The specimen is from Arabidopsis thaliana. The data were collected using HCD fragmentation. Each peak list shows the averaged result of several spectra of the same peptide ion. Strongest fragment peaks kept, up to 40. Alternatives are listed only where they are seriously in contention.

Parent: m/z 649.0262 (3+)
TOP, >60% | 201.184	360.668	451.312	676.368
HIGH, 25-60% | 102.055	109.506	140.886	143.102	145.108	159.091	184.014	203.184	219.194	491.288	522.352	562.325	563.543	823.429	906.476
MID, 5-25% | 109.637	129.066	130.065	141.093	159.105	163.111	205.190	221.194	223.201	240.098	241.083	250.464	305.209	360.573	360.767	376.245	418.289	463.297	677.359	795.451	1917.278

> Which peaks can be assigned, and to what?
y1+ +K[iTRAQ8plex] (451.312) | y2+ +A (522.352) | b1+ +[iTRAQ8plex]-W (491.288) | b2+ +A (562.325) | b3+ +N (676.368) | b4+ +F (823.429) | b5-H2O+ (906.476) | a1+ (463.297) | immonium E (102.055) | immonium W (159.091) | intact tag (305.209) | b3+ M+1 (677.359)

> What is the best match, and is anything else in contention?
1. [iTRAQ8plex]-WANFTLEEQAK[iTRAQ8plex], probability 99%

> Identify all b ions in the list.
b1, b2, b3 and b4.

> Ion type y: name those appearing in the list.
y1 and y2.

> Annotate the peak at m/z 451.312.
At m/z 451.312: y1+, corresponding to the last residue (K), charge 1+.